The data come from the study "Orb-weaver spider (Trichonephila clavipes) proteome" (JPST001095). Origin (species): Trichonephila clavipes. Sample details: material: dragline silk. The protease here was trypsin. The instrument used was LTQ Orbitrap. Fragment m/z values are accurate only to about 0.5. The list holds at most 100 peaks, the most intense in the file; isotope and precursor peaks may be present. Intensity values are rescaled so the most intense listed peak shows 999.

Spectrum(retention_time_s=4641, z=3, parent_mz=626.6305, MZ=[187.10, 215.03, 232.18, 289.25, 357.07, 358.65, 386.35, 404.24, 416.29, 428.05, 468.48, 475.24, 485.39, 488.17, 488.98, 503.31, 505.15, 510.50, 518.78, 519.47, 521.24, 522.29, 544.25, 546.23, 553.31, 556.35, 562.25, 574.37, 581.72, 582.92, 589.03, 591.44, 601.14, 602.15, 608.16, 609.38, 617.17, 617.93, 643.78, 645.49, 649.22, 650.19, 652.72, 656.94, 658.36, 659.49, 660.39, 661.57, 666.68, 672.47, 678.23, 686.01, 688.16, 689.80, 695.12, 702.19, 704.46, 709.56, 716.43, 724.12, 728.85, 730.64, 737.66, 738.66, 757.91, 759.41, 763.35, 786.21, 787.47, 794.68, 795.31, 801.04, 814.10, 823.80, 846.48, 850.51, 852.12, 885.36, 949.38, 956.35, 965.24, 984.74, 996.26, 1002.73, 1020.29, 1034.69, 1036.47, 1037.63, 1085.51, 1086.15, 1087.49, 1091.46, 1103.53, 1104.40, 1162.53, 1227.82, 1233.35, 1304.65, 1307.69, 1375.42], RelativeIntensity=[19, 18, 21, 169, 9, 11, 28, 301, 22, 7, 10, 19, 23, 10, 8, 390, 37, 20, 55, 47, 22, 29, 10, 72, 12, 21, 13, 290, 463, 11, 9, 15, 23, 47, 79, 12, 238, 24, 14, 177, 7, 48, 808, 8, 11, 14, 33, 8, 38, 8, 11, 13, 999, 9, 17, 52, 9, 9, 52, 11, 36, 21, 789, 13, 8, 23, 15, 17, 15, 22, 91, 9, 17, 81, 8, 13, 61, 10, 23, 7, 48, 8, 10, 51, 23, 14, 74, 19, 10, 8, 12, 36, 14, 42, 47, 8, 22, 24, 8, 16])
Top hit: GGYGGLGRGGDSGAAAVAN[+0.9840]GGR - 98%
Modifications: deamidation on N19
Monoisotopic mass: 1876.8776 Da
Bonds covered: 8 of 21
Protein: Major ampullate spidroin 3B variant 2 (MaSp3B2, A0A8X7BMF5)
Taxon: Trichonephila clavipes
Identified fragments:
232.18 → y2
289.25 → y3
404.24 → y4
505.15 → b6
546.23 → b13++
556.35 → y6-H2O
574.37 → y6
581.72 → b14++
617.17 → b15++
645.49 → y7
652.72 → b16++
716.43 → y8
737.66 → b18++
795.31 → b19++
823.80 → b20++
1091.46 → b13
1162.53 → b14
1304.65 → b16